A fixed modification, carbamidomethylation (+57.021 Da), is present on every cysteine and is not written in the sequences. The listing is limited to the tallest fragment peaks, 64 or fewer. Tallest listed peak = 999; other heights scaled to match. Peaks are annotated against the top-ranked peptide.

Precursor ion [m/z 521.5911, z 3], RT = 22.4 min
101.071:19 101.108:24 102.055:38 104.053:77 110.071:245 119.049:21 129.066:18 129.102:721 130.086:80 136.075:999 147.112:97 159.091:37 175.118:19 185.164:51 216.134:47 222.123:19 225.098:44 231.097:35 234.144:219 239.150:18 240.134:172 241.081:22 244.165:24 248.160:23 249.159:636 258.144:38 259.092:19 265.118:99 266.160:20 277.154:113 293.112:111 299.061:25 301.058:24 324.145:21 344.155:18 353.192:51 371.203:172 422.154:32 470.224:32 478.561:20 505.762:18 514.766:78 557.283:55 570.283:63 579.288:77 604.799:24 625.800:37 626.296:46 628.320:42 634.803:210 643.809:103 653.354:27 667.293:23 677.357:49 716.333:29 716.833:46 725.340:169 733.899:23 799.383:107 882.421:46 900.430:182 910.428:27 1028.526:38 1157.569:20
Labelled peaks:
- 101.108: imm. K
- 102.055: imm. E
- 110.071: imm. H
- 129.102: y1-18
- 130.086: y1-17
- 136.075: imm. Y
- 147.112: y1
- 159.091: imm. W
- 216.134: y2-18
- 225.098: HS internal
- 231.097: EE-28 internal
- 234.144: y2
- 240.134: EK-18 internal
- 241.081: EE-18 internal
- 249.159: a2
- 258.144: EK internal
- 259.092: EE internal
- 265.118: YE-28 internal
- 277.154: b2
- 293.112: YE internal
- 324.145: WH internal
- 344.155: TGNA internal
- 353.192: y3-18
- 371.203: y3
- 422.154: YEE internal
- 505.762: y9-18(2+)
- 514.766: y9(2+)
- 557.283: y4
- 570.283: y10-18(2+)
- 579.288: y10(2+)
- 628.320: y5
- 634.803: y11-18(2+)
- 643.809: y11(2+)
- 716.333: y12-18(2+)
- 716.833: y12-17(2+)
- 725.340: y12(2+)
- 799.383: y7
- 882.421: y8-18
- 900.430: y8
- 1028.526: y9
- 1157.569: y10
Proposed peptide: LYEEKTGNAWHSK, probability 99%
Molecular formula: C70H103N19O22
Precursor error: -0.7 ppm
Intensity explained: 89%
Source protein: Poly [ADP-ribose] polymerase 1 (PARP1, P09874)
Precursor neutral mass: 1561.751 Da

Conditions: The biological material was derived from Homo sapiens. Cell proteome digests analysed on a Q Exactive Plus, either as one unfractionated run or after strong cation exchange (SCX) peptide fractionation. Sample details: method: strong cation exchange fractionation; extract: strong cation exchange peptide fraction; fraction: SCX fraction X. enzyme=trypsin. Which fragmentation method? HCD.